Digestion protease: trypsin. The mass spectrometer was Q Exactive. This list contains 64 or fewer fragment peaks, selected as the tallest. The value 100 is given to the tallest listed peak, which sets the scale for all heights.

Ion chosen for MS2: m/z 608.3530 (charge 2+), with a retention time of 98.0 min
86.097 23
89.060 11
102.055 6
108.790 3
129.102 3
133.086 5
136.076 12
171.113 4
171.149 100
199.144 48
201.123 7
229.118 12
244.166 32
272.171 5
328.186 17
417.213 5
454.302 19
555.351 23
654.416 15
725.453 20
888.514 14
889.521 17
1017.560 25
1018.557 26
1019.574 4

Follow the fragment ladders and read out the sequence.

The neutral mass is 1214.691 Da for the 2+ precursor at m/z 608.3530.

y series, reading in from the C-terminus, initial value water plus a proton (19.018):
y2 244.166: +225.148 = a gap (could be K + P, in either order)
y4 454.302: +210.136 = a gap (could be L/I + P, in either order)
y5 555.351: +101.049 = T
y6 654.416: +99.065 = V
y7 725.453: +71.037 = A
y8 888.514: +163.061 = Y
y9 1017.560: +129.046 = E
Interval from the last y ion to the full peptide (MH+): 198.14 = tentatively V + V

b series (read from the N-terminus; start 1.007, a proton):
b2 199.144: +198.137 = tentatively V + V
b3 328.186: +129.042 = E

Result: {198.137}EYAVT{210.136}{225.148}, incomplete where a mass is shown.

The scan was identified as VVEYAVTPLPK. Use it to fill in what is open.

198.137 Da is VV, whose residues add up to 198.137.
210.136 Da is PL, whose residues add up to 210.137.
225.148 Da is PK, whose residues add up to 225.148.
Its calculated mass is 1214.691 Da, and the precursor gives 1214.691.

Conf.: 99%
Ion assignments: y2 +PK at 244.166 | y4 +PL at 454.302 | y5 +T at 555.351 | y6 +V at 654.416 | y7 +A at 725.453 | y8 +Y at 888.514 | y9 +E at 1017.560 | b2 +VV at 199.144 | b3 +E at 328.186 | y1-H2O at 129.102 | a2 at 171.149 | int AV at 171.113 | int VT at 201.123 | int VE at 229.118 | immonium L/I at 86.097 | immonium E at 102.055 | immonium Y at 136.076 | y9+i at 1018.557